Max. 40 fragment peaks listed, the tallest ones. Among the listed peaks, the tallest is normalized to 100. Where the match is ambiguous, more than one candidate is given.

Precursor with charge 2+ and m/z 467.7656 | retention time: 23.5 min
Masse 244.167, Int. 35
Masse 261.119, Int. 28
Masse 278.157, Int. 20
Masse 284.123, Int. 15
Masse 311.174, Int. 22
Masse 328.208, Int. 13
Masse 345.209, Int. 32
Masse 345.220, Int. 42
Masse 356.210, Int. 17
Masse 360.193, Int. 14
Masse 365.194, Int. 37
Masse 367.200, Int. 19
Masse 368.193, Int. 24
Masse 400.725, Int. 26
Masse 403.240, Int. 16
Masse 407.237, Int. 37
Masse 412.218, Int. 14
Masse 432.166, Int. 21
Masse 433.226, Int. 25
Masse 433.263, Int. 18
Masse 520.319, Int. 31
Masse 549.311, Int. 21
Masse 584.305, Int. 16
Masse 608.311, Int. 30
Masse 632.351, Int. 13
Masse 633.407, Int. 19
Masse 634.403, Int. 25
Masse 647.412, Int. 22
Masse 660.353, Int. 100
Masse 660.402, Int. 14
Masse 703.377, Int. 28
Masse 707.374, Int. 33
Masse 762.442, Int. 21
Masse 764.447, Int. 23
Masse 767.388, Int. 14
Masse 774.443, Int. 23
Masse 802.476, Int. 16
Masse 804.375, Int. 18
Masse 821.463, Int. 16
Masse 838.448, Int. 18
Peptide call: ATEILYPK
Confidence: almost certain
Not ruled out: -
Precursor error: -0.5 ppm; Species: Brucella abortus; Precursor neutral mass: 933.517 Da; Order taken from the database: A1-T2, P7-K8
Identified fragments: 244.17 [y2] | 284.12 [b3-H2O] | 407.24 [y3] | 520.32 [y4] | 633.41 [y5] | 762.44 [y6]

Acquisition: The material is from Brucella abortus. Experimental condition: material: cell lysate; extract: Strep-tag affinity pull-down of MpcA (MagStrep XT beads). Digestion enzyme: trypsin. Mass spectrometer used: timsTOF Pro.